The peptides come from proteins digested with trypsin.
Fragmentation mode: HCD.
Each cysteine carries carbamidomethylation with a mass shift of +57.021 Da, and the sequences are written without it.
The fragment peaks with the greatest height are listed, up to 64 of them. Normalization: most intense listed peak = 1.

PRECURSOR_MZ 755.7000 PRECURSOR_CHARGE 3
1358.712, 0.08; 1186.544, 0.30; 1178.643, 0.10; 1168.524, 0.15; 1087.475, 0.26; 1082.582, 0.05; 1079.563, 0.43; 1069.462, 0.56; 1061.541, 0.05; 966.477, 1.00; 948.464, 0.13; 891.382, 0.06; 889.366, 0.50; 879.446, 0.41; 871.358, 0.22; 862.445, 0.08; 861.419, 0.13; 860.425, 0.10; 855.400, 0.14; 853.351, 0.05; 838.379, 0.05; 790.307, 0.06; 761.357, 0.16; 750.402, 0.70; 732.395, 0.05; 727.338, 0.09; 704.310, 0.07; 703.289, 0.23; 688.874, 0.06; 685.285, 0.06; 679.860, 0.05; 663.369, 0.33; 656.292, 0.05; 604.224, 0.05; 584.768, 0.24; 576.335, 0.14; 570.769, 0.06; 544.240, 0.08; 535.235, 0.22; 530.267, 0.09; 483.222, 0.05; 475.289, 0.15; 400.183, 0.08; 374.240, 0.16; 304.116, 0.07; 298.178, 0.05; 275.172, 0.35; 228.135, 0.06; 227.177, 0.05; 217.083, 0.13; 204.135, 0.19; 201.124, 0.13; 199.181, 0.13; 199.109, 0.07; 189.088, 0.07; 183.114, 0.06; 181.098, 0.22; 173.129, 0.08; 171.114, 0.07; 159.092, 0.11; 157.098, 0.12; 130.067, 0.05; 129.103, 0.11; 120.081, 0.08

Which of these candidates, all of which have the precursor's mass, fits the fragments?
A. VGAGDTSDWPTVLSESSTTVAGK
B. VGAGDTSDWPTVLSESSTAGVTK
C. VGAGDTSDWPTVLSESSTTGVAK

Pick A, VGAGDTSDWPTVLSESSTTVAGK. Matched b and y ions: 19 for A, 16 for B and 17 for C.

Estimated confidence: 99%
Assignments: 966.477 y10; 750.402 y8; 1069.462 b11-H2O; 889.366 b9; 1079.563 y11; 879.446 y9; 275.172 y3; 663.369 y7; 1186.544 b12; 1087.475 b11; 703.289 b8; 181.098 internal PT-H2O; 871.358 b9-H2O; 204.135 y2; 374.240 y4; 475.289 y5; 1168.524 b12-H2O; 576.335 y6; 217.083 internal DT; 201.124 internal TV; 948.464 y10-H2O; 157.098 b2; 159.092 Imm-W; 129.103 a2; 1178.643 y12; 1358.712 y14-H2O; 400.183 b5; 173.129 internal TV-CO; 171.114 internal VA; 199.109 internal PT; 189.088 internal TS; 304.116 internal DTS; 685.285 b8-H2O; 688.874 y14 2+; 183.114 internal TV-H2O; 228.135 b3; 298.178 internal PTV; 679.860 y14-H2O 2+; 1061.541 y11-H2O; 732.395 y8-H2O; 483.222 b6-H2O